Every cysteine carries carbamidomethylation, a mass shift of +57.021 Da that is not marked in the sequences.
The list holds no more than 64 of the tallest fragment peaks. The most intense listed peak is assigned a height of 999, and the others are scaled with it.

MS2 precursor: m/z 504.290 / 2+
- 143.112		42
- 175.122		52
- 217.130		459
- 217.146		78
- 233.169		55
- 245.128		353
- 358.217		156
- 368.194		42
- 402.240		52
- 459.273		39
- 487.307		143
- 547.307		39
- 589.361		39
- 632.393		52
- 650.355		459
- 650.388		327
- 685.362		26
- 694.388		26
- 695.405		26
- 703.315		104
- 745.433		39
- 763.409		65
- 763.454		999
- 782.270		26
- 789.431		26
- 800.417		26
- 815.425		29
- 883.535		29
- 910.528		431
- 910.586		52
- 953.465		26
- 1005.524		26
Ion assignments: y1 +R at 175.122 | y3 +NI at 402.240 | y5 +FT at 650.355 | y6 +I at 763.454 | y7 +F at 910.528 | b2 +PF at 245.128 | b3 +I at 358.217 | y6-H2O at 745.433 | a2 at 217.130
Candidate peptides:
#1 PFIFTNIR - very low, 25%
#2 MLLRSYPK - very low, 25%
#3 something else - low, 50%

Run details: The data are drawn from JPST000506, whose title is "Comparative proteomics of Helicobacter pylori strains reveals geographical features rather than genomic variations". The sample: organism: Helicobacter pylori. The digesting enzyme was trypsin.